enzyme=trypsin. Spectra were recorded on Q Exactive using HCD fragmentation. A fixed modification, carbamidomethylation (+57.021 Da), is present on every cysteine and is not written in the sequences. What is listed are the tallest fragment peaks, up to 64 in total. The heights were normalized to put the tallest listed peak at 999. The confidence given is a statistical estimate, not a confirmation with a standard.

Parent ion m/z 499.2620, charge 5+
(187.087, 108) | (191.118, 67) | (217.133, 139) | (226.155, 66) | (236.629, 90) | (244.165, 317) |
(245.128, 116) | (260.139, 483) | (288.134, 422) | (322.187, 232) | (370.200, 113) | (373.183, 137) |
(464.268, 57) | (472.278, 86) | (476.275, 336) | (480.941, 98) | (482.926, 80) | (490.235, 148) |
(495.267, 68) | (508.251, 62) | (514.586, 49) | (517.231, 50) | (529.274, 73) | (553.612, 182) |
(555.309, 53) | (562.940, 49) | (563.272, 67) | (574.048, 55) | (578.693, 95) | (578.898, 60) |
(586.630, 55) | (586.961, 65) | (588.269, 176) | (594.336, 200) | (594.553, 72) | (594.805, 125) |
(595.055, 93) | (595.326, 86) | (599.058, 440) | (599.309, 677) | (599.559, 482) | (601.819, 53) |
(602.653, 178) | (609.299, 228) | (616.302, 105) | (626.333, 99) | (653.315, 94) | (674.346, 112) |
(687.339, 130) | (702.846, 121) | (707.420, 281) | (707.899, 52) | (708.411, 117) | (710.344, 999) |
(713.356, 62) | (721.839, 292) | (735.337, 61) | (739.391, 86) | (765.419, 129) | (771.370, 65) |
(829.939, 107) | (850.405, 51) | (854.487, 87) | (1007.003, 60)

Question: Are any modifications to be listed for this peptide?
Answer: No modification to report.

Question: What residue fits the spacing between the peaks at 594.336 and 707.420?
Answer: Observed 113.084, residue mass 113.084, matched to leucine or isoleucine (L/I).

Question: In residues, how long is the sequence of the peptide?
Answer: It contains 22 residues.

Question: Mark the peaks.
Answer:
244.17  y2
191.12  y3^2
495.27  y4
594.34  y5
707.42  y6
854.49  y7
476.28  y8^2
707.90  y12^2
472.28  y12^3
765.42  y13^2
829.94  y14^2
602.65  y15^3
626.33  y16^3
674.35  y18^3
236.63  b4^2
529.27  b5
616.30  b6
687.34  b7
702.85  b13^2
771.37  b14^2
514.59  b14^3
226.16  y2-H2O
373.18  int. TRD

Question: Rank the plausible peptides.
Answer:
  VTRDGSAFEDGLRHPFIVNHPK (0.99)

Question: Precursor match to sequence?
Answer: We calculate m/z 499.2617, so the error is +0.6 ppm.